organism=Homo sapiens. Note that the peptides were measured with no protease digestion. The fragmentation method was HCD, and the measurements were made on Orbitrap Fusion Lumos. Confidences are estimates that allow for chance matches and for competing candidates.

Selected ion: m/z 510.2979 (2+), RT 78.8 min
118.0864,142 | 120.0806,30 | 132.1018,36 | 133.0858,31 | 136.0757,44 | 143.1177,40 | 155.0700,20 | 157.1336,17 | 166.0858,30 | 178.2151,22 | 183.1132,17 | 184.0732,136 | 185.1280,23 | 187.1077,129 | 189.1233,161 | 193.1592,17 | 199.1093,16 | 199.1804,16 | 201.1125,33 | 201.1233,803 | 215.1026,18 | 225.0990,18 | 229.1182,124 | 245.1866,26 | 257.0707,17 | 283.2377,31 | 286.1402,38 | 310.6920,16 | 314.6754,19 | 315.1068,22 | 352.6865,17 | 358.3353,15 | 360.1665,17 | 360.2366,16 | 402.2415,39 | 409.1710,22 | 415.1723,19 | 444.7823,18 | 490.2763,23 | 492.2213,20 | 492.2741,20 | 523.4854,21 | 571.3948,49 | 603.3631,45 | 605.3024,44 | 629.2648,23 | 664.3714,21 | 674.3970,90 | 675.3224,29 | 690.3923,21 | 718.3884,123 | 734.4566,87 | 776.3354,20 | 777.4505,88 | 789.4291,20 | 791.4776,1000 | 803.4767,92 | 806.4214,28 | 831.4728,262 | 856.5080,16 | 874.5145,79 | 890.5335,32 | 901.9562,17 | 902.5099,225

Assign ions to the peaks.
118.0864 = y1, 136.0757 = imm(Y), 157.1336 = int(LA-28), 185.1280 = int(LA), 189.1233 = y2, 201.1233 = a2, 229.1182 = b2, 286.1402 = b3, 490.2763 = int(LGYR), 571.3948 = y5, 605.3024 = b5, 690.3923 = a6, 718.3884 = b6, 734.4566 = y6, 791.4776 = y7, 803.4767 = a7, 831.4728 = b7, 874.5145 = a8, 902.5099 = b8

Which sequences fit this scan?
#1 DLGYRLLAV | near certain, 99%

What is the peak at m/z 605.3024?
m/z 605.3024: b5, the first 5 residues (DLGYR), charge 1+.

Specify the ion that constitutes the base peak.
Assignment for m/z 791.4776: y7, i.e. the last 7 residues (GYRLLAV), charge 1+.